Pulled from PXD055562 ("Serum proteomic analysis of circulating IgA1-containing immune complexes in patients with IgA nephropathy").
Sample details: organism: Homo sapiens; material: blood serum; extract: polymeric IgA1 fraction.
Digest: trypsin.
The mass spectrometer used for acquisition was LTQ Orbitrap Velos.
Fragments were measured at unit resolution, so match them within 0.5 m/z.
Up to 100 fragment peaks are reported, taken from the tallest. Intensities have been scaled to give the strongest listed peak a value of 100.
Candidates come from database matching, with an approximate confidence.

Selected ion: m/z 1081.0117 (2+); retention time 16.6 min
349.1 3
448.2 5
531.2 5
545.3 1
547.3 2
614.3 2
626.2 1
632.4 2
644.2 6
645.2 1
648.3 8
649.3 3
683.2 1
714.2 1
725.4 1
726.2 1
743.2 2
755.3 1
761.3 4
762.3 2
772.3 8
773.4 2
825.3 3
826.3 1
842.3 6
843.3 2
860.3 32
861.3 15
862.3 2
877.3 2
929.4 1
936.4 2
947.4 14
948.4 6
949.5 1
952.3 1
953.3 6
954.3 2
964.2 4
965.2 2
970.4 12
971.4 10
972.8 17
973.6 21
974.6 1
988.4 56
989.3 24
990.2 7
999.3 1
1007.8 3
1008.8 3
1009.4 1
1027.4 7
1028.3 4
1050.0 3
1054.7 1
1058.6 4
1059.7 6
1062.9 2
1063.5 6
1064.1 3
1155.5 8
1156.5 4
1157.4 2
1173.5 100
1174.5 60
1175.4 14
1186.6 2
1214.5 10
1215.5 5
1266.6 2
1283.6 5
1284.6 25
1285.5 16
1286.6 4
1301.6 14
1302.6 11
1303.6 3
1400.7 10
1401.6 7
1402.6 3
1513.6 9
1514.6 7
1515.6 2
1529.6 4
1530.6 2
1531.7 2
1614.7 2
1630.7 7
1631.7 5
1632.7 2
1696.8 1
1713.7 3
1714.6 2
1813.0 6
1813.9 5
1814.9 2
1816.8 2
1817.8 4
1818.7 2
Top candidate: TDKGETEVQPESPDTVVSDK, secure, 99%
Monoisotopic mass: 2160.0070 Da; Precursor mass error: +0.9 ppm; Explained intensity: 66%; Bond coverage: 11 of 19; Neutral mass: 2160.009 Da; Specificity: one end was not made by the enzyme; Residues whose order the peaks leave open: T1-D2, G4-E5, V8-Q9, P10-E11, S12-D14, S18-K20
What each peak is: 349.1 y3, 448.2 y4, 547.3 y5, 648.3 y6, 947.4 y9, 1173.5 y11, 1400.7 y13, 1529.6 y14, 1630.7 y15, 1816.8 y17, 972.8 y18++, 531.2 b5, 632.4 b6, 761.3 b7, 988.4 b9, 1214.5 b11, 1513.6 b14, 1614.7 b15, 1713.7 b16, 1058.6 y10-H2O, 1155.5 y11-H2O, 743.2 b7-H2O, 970.4 b9-H2O, 860.3 y8 or b8, 1284.6 y12-NH3 or b12-NH3, 1301.6 y12 or b12, 649.3 y6 iso1, 762.3 b7 iso1, 948.4 y9 iso1, 989.3 b9 iso1, 1174.5 y11 iso1, 1215.5 b11 iso1, 1401.6 y13 iso1, 1514.6 b14 iso1, 1530.6 y14 iso1, 1631.7 y15 iso1, 1714.6 b16 iso1